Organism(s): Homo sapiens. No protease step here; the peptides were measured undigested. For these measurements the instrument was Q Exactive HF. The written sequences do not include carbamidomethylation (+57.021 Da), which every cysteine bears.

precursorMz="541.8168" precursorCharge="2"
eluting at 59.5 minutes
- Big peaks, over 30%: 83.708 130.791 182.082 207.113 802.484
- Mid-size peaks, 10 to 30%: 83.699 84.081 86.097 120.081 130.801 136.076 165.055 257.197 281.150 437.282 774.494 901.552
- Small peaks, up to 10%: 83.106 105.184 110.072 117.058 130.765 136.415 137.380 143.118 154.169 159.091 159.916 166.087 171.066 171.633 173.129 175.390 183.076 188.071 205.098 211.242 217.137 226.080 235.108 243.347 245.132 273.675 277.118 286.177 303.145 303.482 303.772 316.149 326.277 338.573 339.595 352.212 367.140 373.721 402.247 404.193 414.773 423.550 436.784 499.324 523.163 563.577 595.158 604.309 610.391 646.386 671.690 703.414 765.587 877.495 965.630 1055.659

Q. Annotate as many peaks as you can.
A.
y1	182.082
y2	281.150
b2	257.197
b4	499.324
b6	703.414
b6^2+	352.212
b7	802.484
b8	901.552
a7	774.494
internal FG	205.098
internal EF	277.118
Imm-K-NH3	84.081
Imm-L/I	86.097
Imm-F	120.081
Imm-Y	136.076

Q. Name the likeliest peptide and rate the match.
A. KKIEFGVVY - 99%